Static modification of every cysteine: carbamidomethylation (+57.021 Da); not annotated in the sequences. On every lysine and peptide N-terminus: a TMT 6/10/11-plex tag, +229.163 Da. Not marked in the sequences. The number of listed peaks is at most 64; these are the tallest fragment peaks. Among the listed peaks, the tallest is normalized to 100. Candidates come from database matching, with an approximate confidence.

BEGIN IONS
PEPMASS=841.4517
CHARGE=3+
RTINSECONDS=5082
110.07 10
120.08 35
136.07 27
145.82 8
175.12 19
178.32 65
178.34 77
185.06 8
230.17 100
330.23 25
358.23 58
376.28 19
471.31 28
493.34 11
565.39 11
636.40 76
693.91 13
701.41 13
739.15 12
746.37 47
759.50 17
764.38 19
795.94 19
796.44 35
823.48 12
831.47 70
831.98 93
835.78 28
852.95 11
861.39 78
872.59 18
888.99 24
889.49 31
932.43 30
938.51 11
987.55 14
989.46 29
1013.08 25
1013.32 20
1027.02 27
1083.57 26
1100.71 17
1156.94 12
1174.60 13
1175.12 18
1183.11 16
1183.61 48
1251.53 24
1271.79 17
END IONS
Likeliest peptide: QLCDN[Deamidated]AGFDATNILNKLR
Match probability: 99%
Modified residues: deamidation on N5; Elemental formula: C103[13C]8H182N28[15N]2O34S; Backbone bonds with an ion: 12 of 17; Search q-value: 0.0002; Organism: Homo sapiens
Peak assignments: 230.17 is cleaved tag; 831.98 is y(13)²⁺+i; 861.39 is b(5); 636.40 is y(9)²⁺; 831.47 is y(13)²⁺; 358.23 is b(1); 746.37 is b(4); 120.08 is imm. F; 889.49 is y(14)²⁺+i; 932.43 is b(6); 989.46 is b(7); 471.31 is b(2); 835.78 is precursor-NH3³⁺; 330.23 is a(1); 1251.53 is b(9); 888.99 is y(14)²⁺; 175.12 is y(1); 872.59 is y(5); 1271.79 is y(9); 759.50 is y(4); 1174.60 is b(17)²⁺; 693.91 is y(10)²⁺; 493.34 is y(6)²⁺

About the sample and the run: In terms of species, the sample is from Homo sapiens. Recorded for this sample: material: cultured cells. The peptides result from digestion with trypsin. Precursors were fragmented using HCD; instrument: Orbitrap Fusion Lumos.